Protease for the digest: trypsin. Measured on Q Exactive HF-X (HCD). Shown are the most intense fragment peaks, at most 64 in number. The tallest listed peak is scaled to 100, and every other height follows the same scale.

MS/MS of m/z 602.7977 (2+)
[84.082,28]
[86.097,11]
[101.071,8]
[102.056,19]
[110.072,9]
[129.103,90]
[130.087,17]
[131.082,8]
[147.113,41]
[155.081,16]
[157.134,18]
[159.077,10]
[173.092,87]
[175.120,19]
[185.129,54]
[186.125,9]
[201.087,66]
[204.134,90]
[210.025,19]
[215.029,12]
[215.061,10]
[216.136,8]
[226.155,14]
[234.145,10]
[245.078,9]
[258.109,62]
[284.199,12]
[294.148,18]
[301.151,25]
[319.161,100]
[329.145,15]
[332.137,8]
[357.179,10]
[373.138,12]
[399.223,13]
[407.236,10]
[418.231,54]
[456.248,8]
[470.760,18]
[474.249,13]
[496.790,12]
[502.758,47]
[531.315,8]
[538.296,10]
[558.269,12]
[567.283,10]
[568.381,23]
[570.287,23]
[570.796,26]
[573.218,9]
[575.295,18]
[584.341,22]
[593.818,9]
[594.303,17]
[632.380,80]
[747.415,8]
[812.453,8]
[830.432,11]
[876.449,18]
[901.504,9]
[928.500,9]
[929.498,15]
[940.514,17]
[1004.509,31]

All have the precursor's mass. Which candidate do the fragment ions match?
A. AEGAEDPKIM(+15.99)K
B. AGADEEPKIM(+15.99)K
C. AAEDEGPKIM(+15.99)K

A, namely AEGAEDPKIM(+15.99)K. Matches among the b and y ions: 14 for A, 6 for B and 6 for C.

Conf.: confident
Assignments: y1-H2O at 129.10 | a2 at 173.09 | y5 at 632.38 | b2 at 201.09 | b3 at 258.11 | y9++ at 502.76 | y1 at 147.11 | y9 at 1004.51 | K-NH3 immonium at 84.08 | parent-CH4SO++ at 570.80 | a4 at 301.15 | y5-CH4SO at 568.38 | E immonium at 102.06 | y2 at 294.15 | y9-CH4SO++ at 470.76 | y7 at 876.45 | y9-CH4SO at 940.51 | y1-NH3 at 130.09 | b4 at 329.15 | y8++ at 474.25 | y10-H2O++ at 558.27 | internal GAED at 373.14 | L/I immonium at 86.10 | y10++ at 567.28 | y3 at 407.24 | b6 at 573.22 | y7-CH4SO at 812.45 | y6 at 747.42